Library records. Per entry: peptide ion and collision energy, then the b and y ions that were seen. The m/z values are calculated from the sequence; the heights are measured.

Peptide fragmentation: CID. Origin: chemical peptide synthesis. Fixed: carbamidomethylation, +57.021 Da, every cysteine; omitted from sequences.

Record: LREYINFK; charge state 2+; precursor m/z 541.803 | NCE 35
789.43 100 = b6
936.49 57 = b7
675.38 53 = b5
294.18 31 = y2
408.22 19 = y3
813.41 16 = y6
562.30 15 = b4
485.26 10 = y7²⁺
684.37 10 = y5
399.24 9 = b3
270.19 8 = b2
468.75 8 = b7²⁺
521.31 8 = y4
395.22 4 = b6²⁺
338.19 2 = b5²⁺

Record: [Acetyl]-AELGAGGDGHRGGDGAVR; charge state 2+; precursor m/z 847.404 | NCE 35
491.25 100 = y10²⁺
1292.56 72 = b14
402.25 64 = y4
726.36 33 = y16²⁺
631.32 15 = y7
1519.69 7 = b17
1063.49 6 = b11
413.20 5 = b4
710.81 5 = b16²⁺
760.35 4 = b17²⁺
356.18 3 = b3
669.82 3 = y15²⁺
770.33 3 = b9
790.88 3 = y17²⁺
462.74 2 = y9²⁺
484.24 2 = b5
574.29 2 = y6
589.27 2 = b13²⁺
605.79 2 = y13²⁺
641.31 2 = y14²⁺
675.30 2 = b15²⁺
907.39 2 = b10
981.50 2 = y10
1177.53 2 = b13
517.27 1 = y5
646.78 1 = b14²⁺
1420.62 1 = b16

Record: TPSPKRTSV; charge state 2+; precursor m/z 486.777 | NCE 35
387.73 100 = y7²⁺
687.41 27 = y6
436.25 17 = y8²⁺
774.45 15 = y7
344.21 11 = y6²⁺
199.11 9 = b2
428.24 7 = b8²⁺
462.27 6 = y4
295.68 4 = y5²⁺
286.14 3 = b3
590.36 3 = y5
384.72 2 = b7²⁺
667.39 1 = b6

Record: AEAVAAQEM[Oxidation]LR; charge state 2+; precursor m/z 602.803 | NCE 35
834.41 100 = y7
763.38 72 = y6
692.34 46 = y5
502.76 33 = y9²⁺
564.28 32 = y4
272.12 27 = b3
371.19 27 = b4
442.23 25 = b5
513.27 23 = b6
933.48 16 = y8
435.24 13 = y3
1030.49 13 = b10
201.09 12 = b2
1004.52 12 = y9
641.33 10 = b7
467.24 9 = y8²⁺
770.37 9 = b8
917.40 9 = b9
288.20 7 = y2
417.71 5 = y7²⁺
567.28 4 = y10²⁺
175.12 3 = y1
382.19 2 = y6²⁺

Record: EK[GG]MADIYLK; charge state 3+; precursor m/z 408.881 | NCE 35
423.26 100 = y3
651.37 37 = y5
536.34 34 = y4
268.68 25 = y4²⁺
326.19 24 = y5²⁺
361.71 21 = y6²⁺
260.20 18 = y2
186.60 17 = b2²⁺
722.41 16 = y6
147.11 12 = y1
427.23 12 = y7²⁺
574.27 11 = b4
689.29 10 = b5
401.69 8 = b6²⁺
345.15 7 = b5²⁺
503.23 6 = b3
372.19 5 = b2
539.77 5 = b8²⁺
252.12 4 = b3²⁺
287.64 4 = b4²⁺
212.13 3 = y3²⁺
483.22 3 = b7²⁺
802.38 3 = b6
548.30 2 = y8²⁺

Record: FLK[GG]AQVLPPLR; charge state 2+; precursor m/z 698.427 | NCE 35
482.31 100 = y4
914.55 67 = b7
595.39 19 = y5
893.56 18 = y8
568.35 16 = y9²⁺
503.30 15 = b3
801.46 13 = b6
822.52 10 = y7
574.33 7 = b4
611.37 6 = b10²⁺
1221.74 3 = b10
385.26 2 = y3
624.89 2 = y10²⁺
1011.60 2 = b8
1135.69 2 = y9